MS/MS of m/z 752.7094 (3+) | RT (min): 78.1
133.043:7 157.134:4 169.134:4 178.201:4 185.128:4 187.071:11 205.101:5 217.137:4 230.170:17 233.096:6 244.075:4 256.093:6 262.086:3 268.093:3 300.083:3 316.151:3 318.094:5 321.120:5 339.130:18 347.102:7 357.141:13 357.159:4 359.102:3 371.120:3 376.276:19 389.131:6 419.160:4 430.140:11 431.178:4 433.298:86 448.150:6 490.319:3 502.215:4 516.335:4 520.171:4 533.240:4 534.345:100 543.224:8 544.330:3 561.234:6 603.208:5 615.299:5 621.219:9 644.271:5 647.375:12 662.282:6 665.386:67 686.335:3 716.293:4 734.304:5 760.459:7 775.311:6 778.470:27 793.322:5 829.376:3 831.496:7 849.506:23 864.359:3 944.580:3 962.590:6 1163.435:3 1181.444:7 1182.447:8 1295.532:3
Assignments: 376.276: y1 | 433.298: y2 | 534.345: y3 | 665.386: y4 | 778.470: y5 | 849.506: y6 | 962.590: y7 | 187.071: b2 | 347.102: b3 | 448.150: b4 | 561.234: b5 | 662.282: b6 | 793.322: b7 | 864.359: b8 | 1181.444: b11 | 516.335: y3-18 | 647.375: y4-18 | 760.459: y5-18 | 831.496: y6-18 | 944.580: y7-18 | 430.140: b4-18 | 543.224: b5-18 | 644.271: b6-18 | 775.311: b7-18 | 1163.435: b11-18 | 533.240: a5 | 157.134: int. LA-28 | 185.128: int. LA | 205.101: int. TM-28 | 233.096: int. TM | 244.075: int. C(cam)T-18 | 262.086: int. C(cam)T | 300.083: int. DSD-18 | 316.151: int. SDL | 318.094: int. DSD | 389.131: int. ADSD | 419.160: int. TMAD | 431.178: int. DSDL | 133.043: imm. C(cam) | 230.170: cleaved tag | 1182.447: b11 isotope
Possible peptides: {"ADC(cam)TITMADSDLLALMTGK(tmt)": "confident, 99%"}
Mods: carbamidomethylation on C3 and a TMT 6/10/11-plex tag on K19
Formula: C91[13C]4H163N22[15N]O33S3
Explained intensity: 82%
Source protein: Sterol carrier protein 2 (Scp2, P32020)
Protein's organism: Mus musculus
Order not shown by the fragments: A1-D2, D9-D11

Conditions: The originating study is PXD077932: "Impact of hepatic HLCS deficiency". Taxon: Mus musculus. Experimental condition: run type: fraction series; material: liver; genotype: Hlcs floxed; time: 24 h fasted; tmt mix: eGFP-injected control and iCre-injected Hlcs liver knockout; fraction: 3. The peptides result from digestion with trypsin. MS/MS on Orbitrap Fusion Lumos, fragmentation by HCD.